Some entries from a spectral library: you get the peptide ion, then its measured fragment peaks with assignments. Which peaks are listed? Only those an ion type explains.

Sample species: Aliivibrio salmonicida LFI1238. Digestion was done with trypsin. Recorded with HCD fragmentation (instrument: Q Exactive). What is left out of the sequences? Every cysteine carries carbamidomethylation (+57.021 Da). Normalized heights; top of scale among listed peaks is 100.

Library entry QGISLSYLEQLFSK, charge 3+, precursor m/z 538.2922
120.08 50 imm(F)
129.10 22 y1-H2O
130.09 14 y1-NH3
136.08 100 imm(Y)
147.11 22 y1
168.08 5 b2-H2O
173.13 13 int IS-CO
186.09 5 b2
201.12 15 int IS
215.14 13 int LE-CO
216.13 7 y2-H2O
234.14 31 y2
240.10 15 int EQ-H2O
242.15 6 int QL
243.13 9 int LE
258.11 14 int EQ
299.17 11 b3
353.18 12 int LEQ-H2O
368.19 12 b4-H2O
369.18 7 b4-NH3
371.19 17 int LEQ
381.21 29 y3
386.20 5 b4
494.30 17 y4
568.31 9 b6-H2O
604.34 5 y5-H2O
605.33 10 y5-NH3
622.36 12 y5
731.37 6 b7-H2O
733.39 10 y6-H2O
751.40 36 y6
864.49 14 y7
Confidence: 0.99